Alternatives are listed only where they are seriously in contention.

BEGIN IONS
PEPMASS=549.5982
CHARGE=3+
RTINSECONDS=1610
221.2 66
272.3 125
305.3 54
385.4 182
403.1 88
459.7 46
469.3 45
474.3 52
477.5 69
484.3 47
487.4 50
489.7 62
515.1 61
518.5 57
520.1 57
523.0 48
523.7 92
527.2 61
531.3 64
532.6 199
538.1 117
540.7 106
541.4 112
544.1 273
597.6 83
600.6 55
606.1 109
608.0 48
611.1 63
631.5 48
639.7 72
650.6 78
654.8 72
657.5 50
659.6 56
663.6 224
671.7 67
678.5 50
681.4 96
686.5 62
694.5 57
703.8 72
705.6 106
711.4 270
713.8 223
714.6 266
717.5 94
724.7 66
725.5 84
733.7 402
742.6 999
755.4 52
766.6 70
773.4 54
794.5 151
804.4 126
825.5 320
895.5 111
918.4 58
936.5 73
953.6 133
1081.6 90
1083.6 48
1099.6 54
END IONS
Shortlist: {"YGTDEQKNYYLPR": "secure, 99%"}
Molecular formula: C74H107N19O24
Intensity explained: 50%
Bond coverage: 11 of 12
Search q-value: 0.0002
Peak identities: 272.3 y2 +PR | 385.4 y3 +L | 711.4 y5 +YY | 825.5 y6 +N | 953.6 y7 +K | 477.5 y7^2 | 1081.6 y8 +Q | 606.1 y9^2 +E | 663.6 y10^2 +D | 713.8 y11^2 +T | 742.6 y12^2 +G | 221.2 b2 +YG | 936.5 b8 | 1099.6 b9 +Y | 531.3 y4-NH3 | 733.7 y12-H2O^2 | 804.4 b7-H2O | 918.4 b8-H2O | 541.4 y8^2 or b9-H2O^2

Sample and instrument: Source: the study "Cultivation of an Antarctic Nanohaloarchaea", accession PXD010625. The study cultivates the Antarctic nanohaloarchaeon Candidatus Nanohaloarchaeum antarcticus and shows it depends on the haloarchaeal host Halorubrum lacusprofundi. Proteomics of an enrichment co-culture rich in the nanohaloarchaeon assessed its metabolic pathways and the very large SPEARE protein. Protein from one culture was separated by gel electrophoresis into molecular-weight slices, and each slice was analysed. Conditions of this sample: run type: fraction series; organism: Candidatus Nanohaloarchaeum antarcticus with Halorubrum lacusprofundi (enrichment co-culture); material: cells (whole cell protein extract); extract: SDS-PAGE gel slice, in-gel trypsin digest; fraction: gel slice 52-95 kDa. Digestion enzyme: trypsin. Mass spectrometer: Orbitrap Fusion Lumos. Fragments were measured at unit resolution, so match them within 0.5 m/z.